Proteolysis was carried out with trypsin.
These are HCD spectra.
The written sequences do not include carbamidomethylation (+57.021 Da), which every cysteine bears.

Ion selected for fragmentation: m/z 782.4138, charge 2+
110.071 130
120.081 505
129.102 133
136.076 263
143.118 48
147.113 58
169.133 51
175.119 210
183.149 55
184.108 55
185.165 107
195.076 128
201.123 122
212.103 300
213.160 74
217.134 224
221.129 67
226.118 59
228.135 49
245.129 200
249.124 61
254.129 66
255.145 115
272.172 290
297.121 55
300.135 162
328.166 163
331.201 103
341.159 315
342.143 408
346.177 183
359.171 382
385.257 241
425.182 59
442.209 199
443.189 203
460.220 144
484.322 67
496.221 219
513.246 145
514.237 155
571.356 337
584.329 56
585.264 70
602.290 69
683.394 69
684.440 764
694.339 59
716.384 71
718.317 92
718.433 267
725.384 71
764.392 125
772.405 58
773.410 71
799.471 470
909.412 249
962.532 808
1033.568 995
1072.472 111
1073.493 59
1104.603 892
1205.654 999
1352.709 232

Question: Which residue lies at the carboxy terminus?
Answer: The residue is arginine (R).

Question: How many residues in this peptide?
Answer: It has 14 residues.

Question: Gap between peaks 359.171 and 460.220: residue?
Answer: The gap equals 101.049 and corresponds to threonine (T), which has a residue mass of 101.048.

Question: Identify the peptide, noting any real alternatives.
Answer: NPFTAAYDISVLPR
Probability: 0.99

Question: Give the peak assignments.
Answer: [(120.08, "imm F"), (136.08, "imm Y"), (175.12, "y1"), (184.11, "a2"), (185.17, "int. VL-28"), (195.08, "b2-17"), (201.12, "int. IS"), (212.10, "b2"), (213.16, "int. VL"), (217.13, "int. PF-28"), (221.13, "int. FT-28"), (245.13, "int. PF"), (249.12, "int. FT"), (255.15, "y2-17"), (272.17, "y2"), (328.17, "int. PFT-18"), (341.16, "b3-18"), (342.14, "b3-17"), (346.18, "int. PFT"), (359.17, "b3"), (385.26, "y3"), (442.21, "b4-18"), (443.19, "b4-17"), (460.22, "b4"), (484.32, "y4"), (513.25, "b5-18"), (571.36, "y5"), (585.26, "b6-17"), (602.29, "b6"), (684.44, "y6"), (716.38, "y13-18^2+"), (725.38, "y13^2+"), (773.41, "precursor-18^2+"), (799.47, "y7"), (962.53, "y8"), (1033.57, "y9"), (1104.60, "y10"), (1205.65, "y11"), (1352.71, "y12")]

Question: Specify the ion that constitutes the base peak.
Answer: m/z 1205.654 is due to y11, that is, the last 11 residues (TAAYDISVLPR), charge 1+.

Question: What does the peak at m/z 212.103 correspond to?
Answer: The signal at m/z 212.103 corresponds to b2, namely the first 2 residues (NP), charge 1+.

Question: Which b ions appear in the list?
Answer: b2, b3, b4 and b6.